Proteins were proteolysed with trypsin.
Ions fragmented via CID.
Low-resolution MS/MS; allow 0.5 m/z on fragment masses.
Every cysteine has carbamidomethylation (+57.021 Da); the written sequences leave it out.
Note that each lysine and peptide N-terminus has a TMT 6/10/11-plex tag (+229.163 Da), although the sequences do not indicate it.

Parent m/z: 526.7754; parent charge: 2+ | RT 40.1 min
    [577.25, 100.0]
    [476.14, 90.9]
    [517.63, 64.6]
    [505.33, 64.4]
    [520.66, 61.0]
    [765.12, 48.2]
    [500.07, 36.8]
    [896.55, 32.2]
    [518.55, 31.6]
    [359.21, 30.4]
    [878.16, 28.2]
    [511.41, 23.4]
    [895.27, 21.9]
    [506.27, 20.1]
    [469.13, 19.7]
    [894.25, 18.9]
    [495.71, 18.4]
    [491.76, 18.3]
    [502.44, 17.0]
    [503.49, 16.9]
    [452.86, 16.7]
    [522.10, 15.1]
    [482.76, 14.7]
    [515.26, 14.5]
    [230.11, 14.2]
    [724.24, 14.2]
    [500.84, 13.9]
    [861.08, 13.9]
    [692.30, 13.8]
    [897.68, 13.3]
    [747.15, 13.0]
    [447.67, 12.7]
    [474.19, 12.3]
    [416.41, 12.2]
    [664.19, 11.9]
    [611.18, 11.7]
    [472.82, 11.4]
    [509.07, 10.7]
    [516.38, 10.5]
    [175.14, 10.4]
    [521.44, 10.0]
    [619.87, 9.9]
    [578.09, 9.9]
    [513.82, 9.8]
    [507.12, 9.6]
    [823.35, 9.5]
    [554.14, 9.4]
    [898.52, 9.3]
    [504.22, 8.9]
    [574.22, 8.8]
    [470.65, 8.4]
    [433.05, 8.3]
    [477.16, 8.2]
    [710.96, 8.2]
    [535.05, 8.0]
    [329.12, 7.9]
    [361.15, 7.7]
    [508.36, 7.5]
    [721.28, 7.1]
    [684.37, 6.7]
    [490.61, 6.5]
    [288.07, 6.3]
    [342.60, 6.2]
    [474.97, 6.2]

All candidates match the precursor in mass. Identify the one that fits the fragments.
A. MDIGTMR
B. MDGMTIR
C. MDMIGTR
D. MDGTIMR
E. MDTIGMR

Select B (MDGMTIR). Looking at matched b and y ions, we get 7 for A, 10 for B, 6 for C, 8 for D and 7 for E.

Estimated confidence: fairly confident, 95%
Labelled peaks:
- y1, 175.14
- y2, 288.07
- b1, 361.15
- b2, 476.14
- b2 M+1, 477.16
- a3, 505.33
- b3-H2O, 515.26
- prec-H2O(2+), 517.63
- y5, 577.25
- y5 M+1, 578.09
- b4, 664.19
- y6, 692.30
- b5, 765.12
- b6, 878.16